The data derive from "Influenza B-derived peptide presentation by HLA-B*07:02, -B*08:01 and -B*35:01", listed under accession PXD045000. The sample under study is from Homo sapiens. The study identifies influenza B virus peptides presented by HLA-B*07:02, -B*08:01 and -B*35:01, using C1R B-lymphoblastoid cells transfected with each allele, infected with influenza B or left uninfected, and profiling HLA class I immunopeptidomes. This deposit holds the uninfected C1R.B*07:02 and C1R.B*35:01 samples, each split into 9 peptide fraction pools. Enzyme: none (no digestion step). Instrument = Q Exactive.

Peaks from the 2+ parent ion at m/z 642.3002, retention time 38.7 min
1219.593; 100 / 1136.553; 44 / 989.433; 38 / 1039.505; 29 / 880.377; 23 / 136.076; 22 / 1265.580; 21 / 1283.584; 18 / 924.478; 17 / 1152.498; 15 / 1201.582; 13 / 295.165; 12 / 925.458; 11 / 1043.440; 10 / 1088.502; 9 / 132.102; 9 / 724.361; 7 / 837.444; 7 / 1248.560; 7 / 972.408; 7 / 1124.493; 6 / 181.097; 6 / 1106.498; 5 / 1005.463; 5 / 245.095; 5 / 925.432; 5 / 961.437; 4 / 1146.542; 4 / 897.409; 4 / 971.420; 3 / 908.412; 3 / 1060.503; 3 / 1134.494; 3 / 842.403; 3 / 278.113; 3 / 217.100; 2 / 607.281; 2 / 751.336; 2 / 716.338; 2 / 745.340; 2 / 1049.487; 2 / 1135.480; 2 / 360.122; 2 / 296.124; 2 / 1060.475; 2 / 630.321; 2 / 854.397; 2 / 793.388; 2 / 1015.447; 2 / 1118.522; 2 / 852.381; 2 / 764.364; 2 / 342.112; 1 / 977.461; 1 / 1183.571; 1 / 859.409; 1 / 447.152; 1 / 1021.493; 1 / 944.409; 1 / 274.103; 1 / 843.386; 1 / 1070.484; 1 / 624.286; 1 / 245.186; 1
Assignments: 132.102 [y1 +L], 295.165 [y2 +Y], 724.361 [y6], 837.444 [y7 +L], 924.478 [y8 +S], 1039.505 [y9 +D], 1136.553 [y10 +P], 245.095 [b2 +M[+15.9949]P], 360.122 [b3 +D], 447.152 [b4 +S], 716.338 [b6 +LR], 989.433 [b9 +SGE], 1152.498 [b10 +Y], 1021.493 [y9-H2O], 181.097 [b2-CH4SO], 296.124 [b3-CH4SO], 342.112 [b3-H2O], 925.432 [b9-CH4SO], 971.420 [b9-H2O], 972.408 [b9-NH3], 1088.502 [b10-CH4SO], 1134.494 [b10-H2O], 1135.480 [b10-NH3], 217.100 [a2], 961.437 [a9], 1283.584 [prec], 274.103 [internal-SGE], 136.076 [imm. Y]
Sequence: M[+15.9949]PDSLRSGEYL (very high)
Modified residues: oxidation on M1 | Formula: C54H86N14O20S | Calculated monoisotopic mass: 1282.5864 Da | Intensity explained: 52% | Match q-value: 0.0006 | Organism: Homo sapiens | Order not fixed by the main ion series: S7-E9